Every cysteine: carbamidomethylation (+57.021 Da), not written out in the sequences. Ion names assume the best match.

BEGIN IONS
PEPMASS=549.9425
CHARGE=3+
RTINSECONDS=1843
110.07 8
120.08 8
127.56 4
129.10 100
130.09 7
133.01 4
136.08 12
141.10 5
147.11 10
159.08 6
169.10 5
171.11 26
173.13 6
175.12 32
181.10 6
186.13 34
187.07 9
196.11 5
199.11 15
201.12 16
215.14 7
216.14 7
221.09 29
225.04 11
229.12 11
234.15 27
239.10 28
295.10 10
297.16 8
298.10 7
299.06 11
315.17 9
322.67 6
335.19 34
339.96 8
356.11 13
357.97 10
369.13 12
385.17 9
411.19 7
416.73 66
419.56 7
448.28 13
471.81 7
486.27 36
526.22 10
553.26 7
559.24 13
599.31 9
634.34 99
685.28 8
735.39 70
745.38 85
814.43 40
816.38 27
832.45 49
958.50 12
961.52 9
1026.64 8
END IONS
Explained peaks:
129.10	y1-H2O
130.09	y1-NH3
147.11	y1
159.08	internal TG
169.10	b2-NH3
171.11	internal LG
181.10	internal PT-H2O
186.13	b2
187.07	internal GE
199.11	internal PT
201.12	internal DL-CO
215.14	internal LT
216.14	y2-H2O
229.12	internal DL
234.15	y2
297.16	b3-H2O
315.17	b3
335.19	y3
385.17	internal PTGE
416.73	y8^2
448.28	y4
559.24	b5
599.31	internal PTGELT
634.34	y6
735.39	y7
814.43	y8-H2O
816.38	b8
832.45	y8
958.50	y10-H2O
Assignment: GKEEDLGSPTGELTSK (confidence 0.99)
Elemental formula: C68H114N18O29; Theoretical neutral mass: 1646.7999 Da; Error: +3.5 ppm; Share of listed intensity explained: 64%; Bond coverage: 10 of 15; Source protein: Nonsense-mediated mRNA decay factor SMG8 (SMG8, Q8ND04); Residues: 462-477

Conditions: Taxonomy: Homo sapiens. Fragmentation = HCD.